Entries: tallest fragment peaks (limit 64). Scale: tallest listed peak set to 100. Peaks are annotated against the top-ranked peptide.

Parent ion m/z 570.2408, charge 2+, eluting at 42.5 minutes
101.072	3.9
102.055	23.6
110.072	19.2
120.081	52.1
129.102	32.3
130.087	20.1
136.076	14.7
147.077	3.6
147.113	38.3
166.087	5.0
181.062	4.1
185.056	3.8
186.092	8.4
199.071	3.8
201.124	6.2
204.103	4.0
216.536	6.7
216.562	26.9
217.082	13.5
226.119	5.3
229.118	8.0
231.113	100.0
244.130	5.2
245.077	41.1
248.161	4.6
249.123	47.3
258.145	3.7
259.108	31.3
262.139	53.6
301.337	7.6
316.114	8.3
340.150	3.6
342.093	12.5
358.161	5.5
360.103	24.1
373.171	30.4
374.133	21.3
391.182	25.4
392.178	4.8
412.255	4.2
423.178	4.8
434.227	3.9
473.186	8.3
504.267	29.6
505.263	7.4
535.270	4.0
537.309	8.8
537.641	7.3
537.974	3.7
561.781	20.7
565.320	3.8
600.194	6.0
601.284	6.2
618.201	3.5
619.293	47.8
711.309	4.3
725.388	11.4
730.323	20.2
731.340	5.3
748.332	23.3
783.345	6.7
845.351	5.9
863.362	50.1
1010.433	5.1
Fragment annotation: 147.113 -> y1 | 262.139 -> y2 | 391.182 -> y3 | 504.267 -> y4 | 619.293 -> y5 | 748.332 -> y6 | 863.362 -> y7 | 1010.433 -> y8 | 129.102 -> y1-H2O | 130.087 -> y1-NH3 | 244.130 -> y2-H2O | 373.171 -> y3-H2O | 601.284 -> y5-H2O | 730.323 -> y6-H2O | 845.351 -> y7-H2O | 423.178 -> y7-H2O++ | 259.108 -> b2-H2O | 374.133 -> b3-H2O | 618.201 -> b5-H2O | 102.055 -> a1 | 249.123 -> a2 | 201.124 -> DL-CO internal | 217.082 -> DE-CO internal | 229.118 -> DL internal | 245.077 -> DE internal | 340.150 -> EDL-H2O internal | 342.093 -> DED-H2O internal | 358.161 -> EDL internal | 360.103 -> DED internal | 473.186 -> DEDL internal | 120.081 -> Imm-F
Assignment: EFDEDLEDK
Confidence: 0.99
Modifications: none
Formula: C48H70N10O22
Calculated monoisotopic mass: 1138.4666 Da
Error: +0.4 ppm
Intensity explained: 68%
Bonds covered: 8 of 8
Protein: Neuronal-specific septin-3 (Septin3, Q9Z1S5)
Position in protein: 240-248
Observed mass: 1138.467 Da
Residues whose order the peaks leave open: none

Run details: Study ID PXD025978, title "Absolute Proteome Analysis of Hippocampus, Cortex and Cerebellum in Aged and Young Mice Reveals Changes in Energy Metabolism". Organism: Mus musculus. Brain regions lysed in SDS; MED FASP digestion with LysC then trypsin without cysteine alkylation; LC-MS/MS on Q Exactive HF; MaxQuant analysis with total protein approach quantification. Experimental condition: strain: C57BL/10J; extract: SDS lysate, MED FASP LysC and trypsin digest. Cleaved with trypsin. Instrument = Q Exactive HF; fragmentation = HCD.